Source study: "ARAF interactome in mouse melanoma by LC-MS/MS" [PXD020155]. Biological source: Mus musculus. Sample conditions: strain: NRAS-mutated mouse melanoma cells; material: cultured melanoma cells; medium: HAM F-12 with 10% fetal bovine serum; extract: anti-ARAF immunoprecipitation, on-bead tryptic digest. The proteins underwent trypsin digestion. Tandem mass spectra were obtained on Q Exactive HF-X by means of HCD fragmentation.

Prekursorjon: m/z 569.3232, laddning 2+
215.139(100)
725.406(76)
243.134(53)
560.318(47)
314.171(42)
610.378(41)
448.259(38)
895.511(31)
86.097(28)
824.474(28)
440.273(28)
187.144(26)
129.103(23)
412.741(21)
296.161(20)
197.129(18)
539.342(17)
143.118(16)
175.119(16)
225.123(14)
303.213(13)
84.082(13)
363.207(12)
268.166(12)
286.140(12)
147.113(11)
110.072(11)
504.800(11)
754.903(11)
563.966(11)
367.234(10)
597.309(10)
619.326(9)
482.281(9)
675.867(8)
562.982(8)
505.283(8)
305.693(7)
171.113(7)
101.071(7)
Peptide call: ELAVDAVHRK
Confidence: secure
Close rivals: none
Theoretical neutral mass: 1136.6302 Da | Precursor mass error: +1.4 ppm | Explained intensity: 82% | Bonds covered: 9 of 9 | Protein's organism: Mus musculus | Observed mass: 1136.632 Da
Annotated peaks:
immonium K-NH3	84.08
immonium L/I	86.10
immonium H	110.07
y1-H2O	129.10
internal AV-CO	143.12
y1	147.11
internal AV	171.11
a2	215.14
b2-H2O	225.12
b2	243.13
internal AVD	286.14
b3-H2O	296.16
y2	303.21
y5(2+)	305.69
b3	314.17
y6(2+)	363.21
y7(2+)	412.74
y3	440.27
y8(2+)	448.26
y9(2+)	504.80
y4	539.34
parent-H2O(2+)	560.32
y5	610.38
y6	725.41
y7	824.47
y8	895.51